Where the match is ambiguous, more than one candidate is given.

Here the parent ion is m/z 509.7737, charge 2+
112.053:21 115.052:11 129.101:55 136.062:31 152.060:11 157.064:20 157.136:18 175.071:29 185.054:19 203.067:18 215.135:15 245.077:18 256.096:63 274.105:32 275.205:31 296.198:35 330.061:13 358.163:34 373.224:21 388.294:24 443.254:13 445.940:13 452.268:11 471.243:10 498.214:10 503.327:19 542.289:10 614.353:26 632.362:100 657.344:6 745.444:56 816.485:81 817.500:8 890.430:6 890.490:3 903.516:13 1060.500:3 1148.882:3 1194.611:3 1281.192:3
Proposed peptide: DSAIEDIKK - 99%
Modified residues: none; Molecular formula: C43H75N11O17; Monoisotopic mass: 1017.5342 Da; Error: -1.4 ppm; Explained intensity: 74%; Bonds covered: 7 of 8; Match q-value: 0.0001; Measured neutral mass: 1017.533 Da; Order not shown by the fragments: none
Fragment ions: y5 = 632.362; y7 = 816.485; b3-H2O = 256.096; y6 = 745.444; y1-H2O = 129.101; internal IED = 358.163; b3 = 274.105; y2 = 275.205; a2 = 175.071; y5-H2O = 614.353; y3 = 388.294; y6^2 = 373.224; b2-H2O = 185.054; y4 = 503.327; b2 = 203.067; internal ED = 245.077; y8-H2O^2 = 443.254; y8 = 903.516; y8^2 = 452.268; internal IEDI = 471.243; b5-H2O = 498.214

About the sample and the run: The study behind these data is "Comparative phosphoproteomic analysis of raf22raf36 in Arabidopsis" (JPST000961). The biological source of the sample is Arabidopsis thaliana. Protease used: trypsin. Source instrument: TripleTOF 5600.